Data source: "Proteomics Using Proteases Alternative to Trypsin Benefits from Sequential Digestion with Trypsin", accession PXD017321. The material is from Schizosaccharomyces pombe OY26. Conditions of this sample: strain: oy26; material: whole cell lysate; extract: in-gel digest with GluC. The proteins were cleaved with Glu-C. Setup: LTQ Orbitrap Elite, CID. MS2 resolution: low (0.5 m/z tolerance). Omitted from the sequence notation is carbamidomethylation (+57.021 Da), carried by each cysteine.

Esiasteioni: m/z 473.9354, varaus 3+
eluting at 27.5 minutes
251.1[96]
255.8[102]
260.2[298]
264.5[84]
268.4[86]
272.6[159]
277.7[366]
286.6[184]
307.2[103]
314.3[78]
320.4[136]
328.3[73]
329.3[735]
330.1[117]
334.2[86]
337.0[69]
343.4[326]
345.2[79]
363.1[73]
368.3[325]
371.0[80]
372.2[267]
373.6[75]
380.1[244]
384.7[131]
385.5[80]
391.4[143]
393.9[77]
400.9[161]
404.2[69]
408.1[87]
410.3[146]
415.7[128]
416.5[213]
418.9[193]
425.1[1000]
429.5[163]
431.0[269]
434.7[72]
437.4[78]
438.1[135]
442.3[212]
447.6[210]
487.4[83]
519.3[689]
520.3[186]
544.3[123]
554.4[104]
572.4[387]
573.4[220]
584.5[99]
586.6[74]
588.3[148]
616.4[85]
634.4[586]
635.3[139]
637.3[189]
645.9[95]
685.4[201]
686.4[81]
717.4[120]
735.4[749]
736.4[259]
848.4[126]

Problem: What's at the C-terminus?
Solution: Glutamate (E)

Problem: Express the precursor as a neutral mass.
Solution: M = (m/z − 1.00728) × 3 = 1418.784 Da.

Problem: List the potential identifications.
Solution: TSRKVITDSRKE [confident]

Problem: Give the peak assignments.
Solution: 519.3 -> y4, 634.4 -> y5, 735.4 -> y6, 368.3 -> y6^2+, 848.4 -> y7, 345.2 -> b3, 572.4 -> b5, 685.4 -> b6, 343.4 -> b6^2+, 393.9 -> b7^2+, 554.4 -> b5-18, 544.3 -> a5, 425.1 -> y7^2+ or b11^3+, 616.4 -> y10^2+ or y5-18, 520.3 -> y4 13C, 635.3 -> y5 13C, 686.4 -> b6 13C, 736.4 -> y6 13C

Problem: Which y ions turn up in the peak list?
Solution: y4, y5, y6 and y7.

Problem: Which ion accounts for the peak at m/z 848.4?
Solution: It is y7 at m/z 848.4: the last 7 residues (ITDSRKE), charge 1+.

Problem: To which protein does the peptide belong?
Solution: Phospho-2-dehydro-3-deoxyheptonate aldolase, tyrosine-inhibited (aro4, Q9UT09), residues 43 to 54.